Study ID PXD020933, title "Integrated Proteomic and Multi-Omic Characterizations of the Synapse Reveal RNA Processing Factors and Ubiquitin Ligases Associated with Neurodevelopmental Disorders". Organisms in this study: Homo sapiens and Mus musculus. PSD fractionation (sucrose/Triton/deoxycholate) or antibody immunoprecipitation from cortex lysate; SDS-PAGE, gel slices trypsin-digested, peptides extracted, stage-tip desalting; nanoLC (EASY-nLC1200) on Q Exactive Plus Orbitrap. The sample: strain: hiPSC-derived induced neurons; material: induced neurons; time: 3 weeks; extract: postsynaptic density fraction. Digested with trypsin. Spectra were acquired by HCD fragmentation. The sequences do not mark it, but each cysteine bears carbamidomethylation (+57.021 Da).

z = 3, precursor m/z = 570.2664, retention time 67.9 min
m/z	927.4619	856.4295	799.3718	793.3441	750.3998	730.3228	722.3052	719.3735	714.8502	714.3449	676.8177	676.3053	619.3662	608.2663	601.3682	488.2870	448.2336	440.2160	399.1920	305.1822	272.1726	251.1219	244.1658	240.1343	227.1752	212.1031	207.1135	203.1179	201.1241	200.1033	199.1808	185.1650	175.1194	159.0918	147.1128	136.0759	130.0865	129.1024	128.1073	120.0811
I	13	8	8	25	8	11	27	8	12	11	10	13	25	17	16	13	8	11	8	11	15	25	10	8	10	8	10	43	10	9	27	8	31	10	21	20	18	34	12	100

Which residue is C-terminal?
Arginine, i.e. R.

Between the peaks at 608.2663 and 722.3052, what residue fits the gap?
The observed gap, 114.0389, agrees with the residue mass of asparagine (N), 114.0429.

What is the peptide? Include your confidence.
1) NPDIFTEVANCCIR, probability 0.99

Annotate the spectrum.
- 120.0811: imm. F
- 175.1194: y1+
- 212.1031: b2+
- 440.2160: b4+
- 448.2336: y3+
- 608.2663: y4+
- 722.3052: y5+
- 793.3441: y6+
- 799.3718: b7-H2O+

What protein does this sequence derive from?
E3 ubiquitin-protein ligase HUWE1 (HUWE1, Q7Z6Z7, Homo sapiens), residues 1881 to 1894; the same sequence is also encoded elsewhere (other genes: 1).